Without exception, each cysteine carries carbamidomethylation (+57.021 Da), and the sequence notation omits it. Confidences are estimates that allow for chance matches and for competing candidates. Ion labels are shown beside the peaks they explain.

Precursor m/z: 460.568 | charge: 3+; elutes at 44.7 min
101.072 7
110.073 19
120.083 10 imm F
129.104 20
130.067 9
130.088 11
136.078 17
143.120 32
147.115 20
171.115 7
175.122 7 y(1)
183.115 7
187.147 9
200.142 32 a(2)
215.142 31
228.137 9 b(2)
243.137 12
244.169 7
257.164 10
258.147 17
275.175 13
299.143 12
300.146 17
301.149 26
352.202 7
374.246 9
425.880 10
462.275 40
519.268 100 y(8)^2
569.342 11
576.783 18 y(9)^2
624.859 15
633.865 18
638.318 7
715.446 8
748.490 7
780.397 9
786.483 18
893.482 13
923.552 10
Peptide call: NIDPFGERFER, very likely, 90%
Mods: none
Elemental formula: C61H90N18O19
Share of listed intensity explained: 27%
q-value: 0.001
Protein: Lysine--tRNA ligase (lysS, A0AAW9K339)
Position in protein: 29-39

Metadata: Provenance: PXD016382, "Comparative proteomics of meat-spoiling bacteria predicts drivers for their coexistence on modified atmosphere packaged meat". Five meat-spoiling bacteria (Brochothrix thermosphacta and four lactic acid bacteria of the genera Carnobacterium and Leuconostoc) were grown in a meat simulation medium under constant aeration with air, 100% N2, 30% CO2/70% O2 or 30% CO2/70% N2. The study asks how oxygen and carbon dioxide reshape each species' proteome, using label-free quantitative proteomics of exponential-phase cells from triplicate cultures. Conditions of this sample: material: bacterial cells; medium: meat simulation medium; time: exponential growth phase. Protease used: trypsin. Acquisition: HCD on Q Exactive HF-X.